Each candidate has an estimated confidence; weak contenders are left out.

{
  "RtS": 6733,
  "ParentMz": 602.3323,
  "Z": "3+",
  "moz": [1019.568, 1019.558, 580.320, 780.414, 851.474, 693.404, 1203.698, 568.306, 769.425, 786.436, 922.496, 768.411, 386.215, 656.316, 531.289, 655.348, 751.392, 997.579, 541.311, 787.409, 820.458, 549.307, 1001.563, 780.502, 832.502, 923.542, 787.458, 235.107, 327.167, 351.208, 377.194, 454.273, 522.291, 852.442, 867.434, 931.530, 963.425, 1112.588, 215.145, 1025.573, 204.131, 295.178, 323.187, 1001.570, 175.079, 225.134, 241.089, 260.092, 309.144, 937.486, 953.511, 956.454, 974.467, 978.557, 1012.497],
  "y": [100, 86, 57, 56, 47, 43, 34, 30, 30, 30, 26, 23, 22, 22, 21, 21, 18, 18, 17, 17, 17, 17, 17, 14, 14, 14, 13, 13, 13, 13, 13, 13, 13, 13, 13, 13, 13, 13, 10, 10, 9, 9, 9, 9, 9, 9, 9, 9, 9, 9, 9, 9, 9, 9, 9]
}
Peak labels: 1019.56 (y10) | 580.32 (y5) | 780.41 (y7) | 851.47 (y8) | 693.40 (y6) | 568.31 (b6-18) | 769.43 (b8-17) | 786.44 (b8) | 922.50 (y9) | 768.41 (b8-18) | 656.32 (b7-17) | 655.35 (b7-18) | 997.58 (a11) | 1001.56 (y10-18) | 327.17 (int. PAAS) | 351.21 (y3) | 1112.59 (b12) | 1025.57 (b11) | 204.13 (y2) | 937.49 (b10-17)
Sequence: LSANISSLPAASLTQFGK
Assignment confidence: 0.90
PTMs: none
Chemical formula: C80H133N21O26
Theoretical neutral mass: 1803.9731 Da
Matched intensity: 51%
Bond coverage: 8 of 17
From protein: Rho-GAP domain-containing protein (D915_000158, A0A4E0RS26)
Location: 570-587
Species: Fasciola hepatica
Order taken from the database: L1-L8, T14-Q15, G17-K18

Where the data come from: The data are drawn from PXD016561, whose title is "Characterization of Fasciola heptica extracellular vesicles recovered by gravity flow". Sample source (organism): Fasciola hepatica. Conditions of this sample: material: extracellular vesicles from excretory-secretory products; time: adult stage, 5 h culture; extract: gravity flow dialysis isolation. Cleaved with trypsin.